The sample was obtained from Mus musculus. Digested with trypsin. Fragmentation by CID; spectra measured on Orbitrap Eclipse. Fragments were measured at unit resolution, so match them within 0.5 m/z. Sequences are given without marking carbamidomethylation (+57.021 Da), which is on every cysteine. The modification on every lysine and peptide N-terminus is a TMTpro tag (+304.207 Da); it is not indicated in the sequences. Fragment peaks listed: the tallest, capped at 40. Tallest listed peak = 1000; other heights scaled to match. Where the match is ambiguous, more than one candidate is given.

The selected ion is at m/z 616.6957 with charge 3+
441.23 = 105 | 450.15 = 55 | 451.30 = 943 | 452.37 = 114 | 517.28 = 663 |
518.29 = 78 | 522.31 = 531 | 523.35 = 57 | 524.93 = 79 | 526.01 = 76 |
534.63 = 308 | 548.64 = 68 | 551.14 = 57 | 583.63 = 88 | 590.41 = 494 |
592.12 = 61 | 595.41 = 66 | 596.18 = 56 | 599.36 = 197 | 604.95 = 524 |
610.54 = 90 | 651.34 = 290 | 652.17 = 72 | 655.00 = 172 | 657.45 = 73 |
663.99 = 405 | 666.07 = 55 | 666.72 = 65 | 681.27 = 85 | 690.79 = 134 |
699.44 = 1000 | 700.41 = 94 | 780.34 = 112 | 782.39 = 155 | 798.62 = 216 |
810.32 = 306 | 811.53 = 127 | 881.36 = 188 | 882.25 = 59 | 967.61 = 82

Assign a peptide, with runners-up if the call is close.
VIPPAGQTEEAK (99%)

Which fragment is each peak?
699.44 [b11++]; 451.30 [y1+]; 517.28 [b2+]; 522.31 [y2+]; 590.41 [b9-H2O++]; 663.99 [b10++]; 534.63 [b8++]; 651.34 [y3+]; 599.36 [b9++]; 881.36 [y5+]; 655.00 [b10-H2O++]; 782.39 [b5+]; 452.37 [y1+ iso1]; 780.34 [y4+]; 441.23 [y5++]; 967.61 [b7+]; 518.29 [b2+ iso1]; 657.45 [y10-H2O++]; 652.17 [y3+ iso1]; 882.25 [y5+ iso1]; 523.35 [y2+ iso1]

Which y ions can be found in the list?
y1, y2, y3, y4 and y5.

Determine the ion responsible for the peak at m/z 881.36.
It is y5+ at m/z 881.36: the last 5 residues (TEEAK), charge 1+.

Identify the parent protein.
Hypoxia up-regulated protein 1 (Hyou1, Q9JKR6), residues 941 to 952.

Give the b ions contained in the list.
b2, b5, b7, b8, b9, b10 and b11.